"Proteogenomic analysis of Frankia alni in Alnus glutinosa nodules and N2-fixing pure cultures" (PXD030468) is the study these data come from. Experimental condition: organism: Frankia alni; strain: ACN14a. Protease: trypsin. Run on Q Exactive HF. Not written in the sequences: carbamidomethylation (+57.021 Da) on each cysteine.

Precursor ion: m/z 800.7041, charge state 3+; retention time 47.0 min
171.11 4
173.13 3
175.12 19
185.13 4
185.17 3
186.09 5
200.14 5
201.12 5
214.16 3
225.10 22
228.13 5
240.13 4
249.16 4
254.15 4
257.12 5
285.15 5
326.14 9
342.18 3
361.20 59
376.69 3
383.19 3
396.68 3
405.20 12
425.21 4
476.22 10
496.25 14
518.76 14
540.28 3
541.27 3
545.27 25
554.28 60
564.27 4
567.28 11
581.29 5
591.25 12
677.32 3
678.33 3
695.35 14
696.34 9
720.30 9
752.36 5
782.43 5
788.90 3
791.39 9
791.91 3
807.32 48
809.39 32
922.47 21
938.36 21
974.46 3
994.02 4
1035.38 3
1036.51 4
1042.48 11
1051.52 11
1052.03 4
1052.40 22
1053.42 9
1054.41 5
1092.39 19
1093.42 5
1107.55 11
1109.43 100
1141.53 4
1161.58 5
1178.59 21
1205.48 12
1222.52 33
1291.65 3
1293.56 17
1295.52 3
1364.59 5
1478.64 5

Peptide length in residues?
23 residues long.

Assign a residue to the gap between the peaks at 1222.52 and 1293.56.
Between the peaks lies a gap of 71.04, matching alanine (A), for which the residue mass is 71.04.

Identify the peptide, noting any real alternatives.
* SHTVAAQGGINAALGNMSEDDWR	0.99

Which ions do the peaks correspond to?
171.11,internal-VA
173.13,internal-TV-28
175.12,y1
185.13,internal-AL
186.09,internal-QG
200.14,internal-IN-28
201.12,internal-TV
225.10,b2
228.13,internal-IN
257.12,internal-AQG
285.15,internal-GIN
326.14,b3
342.18,internal-GGIN
361.20,y2
376.69,b8(2+)
396.68,b9-17(2+)
405.20,b9(2+)
425.21,b4
476.22,y3
496.25,b5
518.76,b11(2+)
545.27,b12-18(2+)
554.28,b12(2+)
567.28,b6
581.29,b13-17(2+)
591.25,y4
678.33,b7-17
695.35,b7
720.30,y5
752.36,b8
807.32,y6
809.39,b9
922.47,b10
938.36,y7
1035.38,y8-17
1036.51,b11
1052.40,y8
1092.39,y9-17
1107.55,b12
1109.43,y9
1178.59,b13
1205.48,y10-17
1222.52,y10
1291.65,b14
1293.56,y11
1364.59,y12
1478.64,y13

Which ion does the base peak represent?
At m/z 1109.43: y9, corresponding to the last 9 residues (GNMSEDDWR), charge 1+.

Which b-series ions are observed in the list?
b2, b3, b4, b5, b6, b7, b8, b9, b10, b11, b12, b13 and b14.

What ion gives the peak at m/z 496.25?
The peak at m/z 496.25 is the ion b5, which here means the first 5 residues (SHTVA), charge 1+.

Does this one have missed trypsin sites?
Missed cleavages: none.